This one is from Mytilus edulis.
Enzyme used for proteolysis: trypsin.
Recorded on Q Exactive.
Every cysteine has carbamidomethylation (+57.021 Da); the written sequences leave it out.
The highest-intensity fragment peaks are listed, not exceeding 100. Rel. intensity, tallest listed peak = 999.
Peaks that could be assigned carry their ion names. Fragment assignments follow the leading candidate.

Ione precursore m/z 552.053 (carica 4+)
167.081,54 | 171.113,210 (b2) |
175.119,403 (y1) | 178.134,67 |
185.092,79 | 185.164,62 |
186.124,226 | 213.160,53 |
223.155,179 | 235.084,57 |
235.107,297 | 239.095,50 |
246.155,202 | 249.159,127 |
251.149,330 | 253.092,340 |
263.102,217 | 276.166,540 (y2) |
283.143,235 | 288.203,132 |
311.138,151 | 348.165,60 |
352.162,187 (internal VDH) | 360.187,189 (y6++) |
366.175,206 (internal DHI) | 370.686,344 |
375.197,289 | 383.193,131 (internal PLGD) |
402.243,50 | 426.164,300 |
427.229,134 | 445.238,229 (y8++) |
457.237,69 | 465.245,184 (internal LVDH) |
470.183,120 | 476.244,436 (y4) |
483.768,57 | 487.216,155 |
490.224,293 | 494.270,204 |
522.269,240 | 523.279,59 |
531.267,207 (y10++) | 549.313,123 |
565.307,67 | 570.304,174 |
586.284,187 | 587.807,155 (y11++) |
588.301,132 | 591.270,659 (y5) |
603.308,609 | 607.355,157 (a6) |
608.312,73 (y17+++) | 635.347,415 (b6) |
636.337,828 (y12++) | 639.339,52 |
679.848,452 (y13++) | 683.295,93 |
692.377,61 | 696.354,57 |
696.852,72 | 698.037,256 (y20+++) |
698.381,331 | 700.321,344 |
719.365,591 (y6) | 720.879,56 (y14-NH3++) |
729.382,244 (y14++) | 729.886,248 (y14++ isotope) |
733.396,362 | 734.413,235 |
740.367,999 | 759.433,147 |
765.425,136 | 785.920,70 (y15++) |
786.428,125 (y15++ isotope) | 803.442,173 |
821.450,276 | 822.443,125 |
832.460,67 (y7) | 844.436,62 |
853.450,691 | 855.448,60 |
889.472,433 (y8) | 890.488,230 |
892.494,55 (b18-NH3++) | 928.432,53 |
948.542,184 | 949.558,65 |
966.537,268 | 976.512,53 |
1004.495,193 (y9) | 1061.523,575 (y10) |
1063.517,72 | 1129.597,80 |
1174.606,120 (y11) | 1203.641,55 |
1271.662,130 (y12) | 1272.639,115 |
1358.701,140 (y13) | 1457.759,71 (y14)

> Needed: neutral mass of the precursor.
It comes to 2204.183 Da, via (m/z − 1.00728) × 4.

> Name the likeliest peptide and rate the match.
IGLVDHIVSPLGDGLKDAETR
Confidence: high

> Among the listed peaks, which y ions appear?
y1, y2, y4, y5, y6, y7, y8, y9, y10, y11, y12, y13, y14, y15, y17 and y20.

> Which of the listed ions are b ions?
b2 and b6.

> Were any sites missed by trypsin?
1, C-terminal to K16.